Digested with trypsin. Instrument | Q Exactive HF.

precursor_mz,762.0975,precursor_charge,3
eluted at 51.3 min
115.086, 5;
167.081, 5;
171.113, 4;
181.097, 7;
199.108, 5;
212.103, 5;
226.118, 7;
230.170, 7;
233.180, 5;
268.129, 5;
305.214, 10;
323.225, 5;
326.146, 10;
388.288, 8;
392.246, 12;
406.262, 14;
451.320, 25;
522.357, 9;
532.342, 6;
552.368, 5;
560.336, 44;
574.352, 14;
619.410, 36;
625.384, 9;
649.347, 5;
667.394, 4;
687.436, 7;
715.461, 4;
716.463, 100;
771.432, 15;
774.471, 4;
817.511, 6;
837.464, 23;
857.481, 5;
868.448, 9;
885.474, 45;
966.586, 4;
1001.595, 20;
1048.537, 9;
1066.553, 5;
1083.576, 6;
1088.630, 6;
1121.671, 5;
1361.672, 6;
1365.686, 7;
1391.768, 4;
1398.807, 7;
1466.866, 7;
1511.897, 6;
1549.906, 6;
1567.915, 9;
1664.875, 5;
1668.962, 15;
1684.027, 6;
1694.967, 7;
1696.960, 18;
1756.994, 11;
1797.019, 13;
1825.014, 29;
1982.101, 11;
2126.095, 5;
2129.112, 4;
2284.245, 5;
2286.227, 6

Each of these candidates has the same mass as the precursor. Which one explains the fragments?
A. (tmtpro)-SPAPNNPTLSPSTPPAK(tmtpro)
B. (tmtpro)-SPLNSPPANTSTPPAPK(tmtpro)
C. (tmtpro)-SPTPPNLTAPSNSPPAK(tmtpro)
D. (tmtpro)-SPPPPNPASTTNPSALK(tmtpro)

A = (tmtpro)-SPAPNNPTLSPSTPPAK(tmtpro). b and y ions matched in the spectrum: 12 for A, 5 for B, 6 for C and 2 for D.

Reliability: 99%
Peaks accounted for: 451.320 is y(1), 522.357 is y(2), 619.410 is y(3), 716.463 is y(4), 817.511 is y(5), 1001.595 is y(7), 1088.630 is y(8), 392.246 is b(1), 560.336 is b(3), 771.432 is b(5), 885.474 is b(6), 1083.576 is b(8), 868.448 is b(6)-NH3, 1066.553 is b(8)-NH3, 532.342 is a(3), 857.481 is a(6), 171.113 is int(PT-CO), 181.097 is int(PT-H2O), 199.108 is int(PT), 212.103 is int(PN), 326.146 is int(PNN), 305.214 is cleaved tag